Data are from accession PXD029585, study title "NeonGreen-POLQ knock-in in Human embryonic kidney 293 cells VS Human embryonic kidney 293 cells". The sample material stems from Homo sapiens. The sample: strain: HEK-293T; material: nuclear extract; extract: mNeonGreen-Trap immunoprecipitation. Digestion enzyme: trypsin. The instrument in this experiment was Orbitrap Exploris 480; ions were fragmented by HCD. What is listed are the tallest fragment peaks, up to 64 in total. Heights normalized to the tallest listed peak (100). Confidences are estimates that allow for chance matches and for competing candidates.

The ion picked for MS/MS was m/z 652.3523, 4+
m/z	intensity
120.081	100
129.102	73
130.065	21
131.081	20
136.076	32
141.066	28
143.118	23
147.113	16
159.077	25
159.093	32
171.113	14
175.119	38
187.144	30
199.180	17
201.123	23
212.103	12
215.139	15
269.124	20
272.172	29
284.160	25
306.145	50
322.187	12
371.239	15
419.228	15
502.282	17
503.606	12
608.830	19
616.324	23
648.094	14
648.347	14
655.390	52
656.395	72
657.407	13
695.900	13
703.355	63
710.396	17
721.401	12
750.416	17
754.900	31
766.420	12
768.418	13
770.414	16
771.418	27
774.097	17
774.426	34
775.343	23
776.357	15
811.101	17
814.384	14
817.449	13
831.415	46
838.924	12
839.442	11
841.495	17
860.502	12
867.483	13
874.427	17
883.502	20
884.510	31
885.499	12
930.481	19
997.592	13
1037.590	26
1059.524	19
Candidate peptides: {"GTQASHQVLRDILKEVQSNMVPR": "99%"}
Modified residues: none; Molecular formula: C110H188N36O35S; Precursor mass error: +1.6 ppm; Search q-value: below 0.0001; Source protein: Transformation/transcription domain-associated protein (TRRAP, Q9Y4A5); Protein's organism: Homo sapiens; Order taken from the database: G1-T2, H6-L13
Ion assignments: a2 (131.081) | b2-18 (141.066) | b2 (159.077) | y1 (175.119) | b3-18 (269.124) | y2 (272.172) | y3 (371.239) | y4 (502.282) | y5 (616.324) | parent-17(4+) (648.094) | parent-17(4+)+i (648.347) | y6 (703.355) | b13(2+) (710.396) | y18(3+) (721.401) | y19(3+) (750.416) | y20(3+) (774.097) | y20(3+)+i (774.426) | y7-17 (814.384) | y7 (831.415) | y8 (930.481) | y9 (1059.524)